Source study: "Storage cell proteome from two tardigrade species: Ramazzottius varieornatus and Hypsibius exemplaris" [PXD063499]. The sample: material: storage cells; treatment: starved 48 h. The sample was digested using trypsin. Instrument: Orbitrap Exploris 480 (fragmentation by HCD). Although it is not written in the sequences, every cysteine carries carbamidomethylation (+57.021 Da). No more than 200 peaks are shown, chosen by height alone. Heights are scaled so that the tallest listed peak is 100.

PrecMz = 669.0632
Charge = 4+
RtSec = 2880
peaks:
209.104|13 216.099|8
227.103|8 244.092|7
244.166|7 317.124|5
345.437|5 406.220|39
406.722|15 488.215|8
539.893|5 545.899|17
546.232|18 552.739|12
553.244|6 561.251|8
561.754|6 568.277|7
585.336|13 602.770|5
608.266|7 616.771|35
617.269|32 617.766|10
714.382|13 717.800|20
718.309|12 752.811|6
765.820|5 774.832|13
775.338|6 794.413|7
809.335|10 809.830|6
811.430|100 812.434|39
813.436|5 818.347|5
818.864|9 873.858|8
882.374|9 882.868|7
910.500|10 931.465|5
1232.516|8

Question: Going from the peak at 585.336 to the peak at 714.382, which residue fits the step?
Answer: The interval measures 129.046 and matches glutamate (E), residue mass 129.043.

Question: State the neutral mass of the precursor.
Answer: 2672.224 Da, i.e. (m/z − 1.00728) × 4.

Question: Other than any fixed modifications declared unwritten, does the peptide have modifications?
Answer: Yes. On the peptide: oxidation on W12.

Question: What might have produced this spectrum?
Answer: {"HATPHSQTDEQW[+15.9949]NSQVPEINNPK": "90%"}

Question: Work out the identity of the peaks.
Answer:
209.104: b(2)
216.099: SQ internal
227.103: PE internal
244.166: y(2)
317.124: W[+15.9949]N internal
406.220: y(7)++
406.722: y(7)++ M+1
488.215: b(9)++
545.899: b(14)+++
546.232: b(14)+++ M+1
552.739: b(10)++
553.244: b(10)++ M+1
568.277: PEINN internal
585.336: y(5)
608.266: b(11)-NH3++
616.771: b(11)++
617.269: b(11)++ M+1
617.766: b(11)++ M+2
714.382: y(6)
717.800: b(12)++
765.820: b(13)-H2O++
774.832: b(13)++
775.338: b(13)++ M+1
794.413: y(7)-NH3
809.335: b(14)-H2O++
809.830: b(14)-H2O++ M+1
811.430: y(7)
812.434: y(7) M+1
813.436: y(7) M+2
818.347: b(14)++
873.858: b(15)-NH3++
882.374: b(15)++
910.500: y(8)
1232.516: b(11)

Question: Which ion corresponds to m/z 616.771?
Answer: The ion at m/z 616.771 is b(11)++, corresponding to the first 11 residues (HATPHSQTDEQ), charge 2+.

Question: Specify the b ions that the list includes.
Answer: b2, b9, b10, b11, b12, b13, b14 and b15.

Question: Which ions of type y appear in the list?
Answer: y2, y5, y6, y7 and y8.

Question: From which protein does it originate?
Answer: Vitellogenin-6 (BV898_04117, A0A1W0X3L9, Hypsibius exemplaris), residues 24 to 46.